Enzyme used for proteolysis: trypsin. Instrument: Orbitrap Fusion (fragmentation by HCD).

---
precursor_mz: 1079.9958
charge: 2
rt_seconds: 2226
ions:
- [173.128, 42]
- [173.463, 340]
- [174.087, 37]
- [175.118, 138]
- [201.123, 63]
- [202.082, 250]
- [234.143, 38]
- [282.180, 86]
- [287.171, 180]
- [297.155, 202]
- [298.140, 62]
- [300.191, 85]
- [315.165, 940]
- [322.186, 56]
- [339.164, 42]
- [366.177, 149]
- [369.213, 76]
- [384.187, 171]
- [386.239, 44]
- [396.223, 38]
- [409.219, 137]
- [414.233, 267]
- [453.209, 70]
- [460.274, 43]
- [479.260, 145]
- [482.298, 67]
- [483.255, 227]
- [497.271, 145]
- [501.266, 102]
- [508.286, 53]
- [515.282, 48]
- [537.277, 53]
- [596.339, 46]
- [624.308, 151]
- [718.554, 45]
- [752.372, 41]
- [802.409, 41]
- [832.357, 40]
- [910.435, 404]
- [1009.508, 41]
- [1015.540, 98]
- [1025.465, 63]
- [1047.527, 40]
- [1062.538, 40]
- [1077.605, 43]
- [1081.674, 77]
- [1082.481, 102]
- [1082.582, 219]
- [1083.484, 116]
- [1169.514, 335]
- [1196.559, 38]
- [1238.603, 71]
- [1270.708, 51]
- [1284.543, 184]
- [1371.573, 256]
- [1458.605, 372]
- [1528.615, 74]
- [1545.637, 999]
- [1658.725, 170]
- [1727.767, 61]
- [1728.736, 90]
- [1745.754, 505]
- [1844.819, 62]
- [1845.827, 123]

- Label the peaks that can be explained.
  173.128: int. SL-CO; 174.087: a2; 175.118: y1; 201.123: int. SL; 202.082: b2; 282.180: int. SLV-H2O; 287.171: a3; 297.155: b3-H2O; 298.140: b3-NH3; 300.191: int. SLV; 315.165: b3; 322.186: y2; 386.239: a4; 396.223: b4-H2O; 409.219: y3; 414.233: b4; 483.255: b5-H2O; 501.266: b5; 537.277: y4; 596.339: b6-H2O; 624.308: y5; 752.372: y6; 910.435: y8; 1025.465: y9; 1082.481: y10; 1083.484: y10 isotope; 1169.514: y11; 1284.543: y12; 1371.573: y13; 1458.605: y14; 1528.615: y15-NH3; 1545.637: y15; 1658.725: y16; 1728.736: y17-NH3; 1745.754: y17; 1844.819: y18; 1845.827: y18 isotope

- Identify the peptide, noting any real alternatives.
  NSLVSISSSDSGDGTQSQSFR
Match confidence: 99%

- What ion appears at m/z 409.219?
  Identity of m/z 409.219: y3 - the last 3 residues (SFR), charge 1+.

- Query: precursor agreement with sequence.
  The theoretical value, m/z 1079.9960, yields a relative error of -0.2 ppm.